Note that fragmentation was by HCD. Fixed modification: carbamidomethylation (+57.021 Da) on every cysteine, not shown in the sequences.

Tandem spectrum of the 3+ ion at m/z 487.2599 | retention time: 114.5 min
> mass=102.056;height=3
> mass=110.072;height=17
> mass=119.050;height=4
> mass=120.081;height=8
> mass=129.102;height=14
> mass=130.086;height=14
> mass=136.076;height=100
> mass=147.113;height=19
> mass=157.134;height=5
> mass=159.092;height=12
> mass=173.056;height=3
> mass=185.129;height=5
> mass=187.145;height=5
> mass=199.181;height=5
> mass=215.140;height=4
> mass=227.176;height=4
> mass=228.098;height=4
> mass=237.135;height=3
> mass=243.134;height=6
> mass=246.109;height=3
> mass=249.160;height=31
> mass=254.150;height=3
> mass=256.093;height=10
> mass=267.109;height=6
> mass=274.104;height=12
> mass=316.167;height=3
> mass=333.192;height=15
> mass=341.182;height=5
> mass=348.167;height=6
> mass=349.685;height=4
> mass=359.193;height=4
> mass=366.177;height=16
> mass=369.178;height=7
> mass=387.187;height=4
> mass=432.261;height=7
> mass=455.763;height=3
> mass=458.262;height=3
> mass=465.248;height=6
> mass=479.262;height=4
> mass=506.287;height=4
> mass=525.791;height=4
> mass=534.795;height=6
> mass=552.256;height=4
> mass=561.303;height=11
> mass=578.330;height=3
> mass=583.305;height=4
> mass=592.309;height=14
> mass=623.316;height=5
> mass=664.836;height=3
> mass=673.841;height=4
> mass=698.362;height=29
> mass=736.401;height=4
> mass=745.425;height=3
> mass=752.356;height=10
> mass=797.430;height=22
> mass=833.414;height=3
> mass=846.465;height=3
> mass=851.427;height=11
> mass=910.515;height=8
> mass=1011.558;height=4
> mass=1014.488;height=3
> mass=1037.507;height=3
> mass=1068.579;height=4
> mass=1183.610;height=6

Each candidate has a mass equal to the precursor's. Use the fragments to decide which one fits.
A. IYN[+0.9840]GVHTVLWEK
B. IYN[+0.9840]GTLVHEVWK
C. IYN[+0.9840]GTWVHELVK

Candidate B, IYN[+0.9840]GTLVHEVWK. For the b and y ions, the match counts are 8 for A, 16 for B and 10 for C.

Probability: 0.99
Annotation:
102.06,immonium E
110.07,immonium H
129.10,y1-H2O
130.09,y1-NH3
136.08,immonium Y
147.11,y1
159.09,immonium W
173.06,internal N[+0.9840]G
187.15,internal TL-CO
215.14,internal TL
237.14,internal VH
249.16,a2
256.09,internal N[+0.9840]GT-H2O
267.11,internal HE
274.10,internal N[+0.9840]GT
316.17,y2-NH3
333.19,y2
348.17,internal VHE-H2O
349.69,y5++
366.18,internal VHE
387.19,internal N[+0.9840]GTL
432.26,y3
455.76,y7++
465.25,internal VHEV
479.26,internal LVHE
506.29,y8++
525.79,y9-H2O++
534.80,y9++
552.26,internal HEVW
561.30,y4
583.31,y10-H2O++
592.31,y10++
664.84,y11-H2O++
673.84,y11++
698.36,y5
797.43,y6
910.52,y7
1011.56,y8
1068.58,y9
1183.61,y10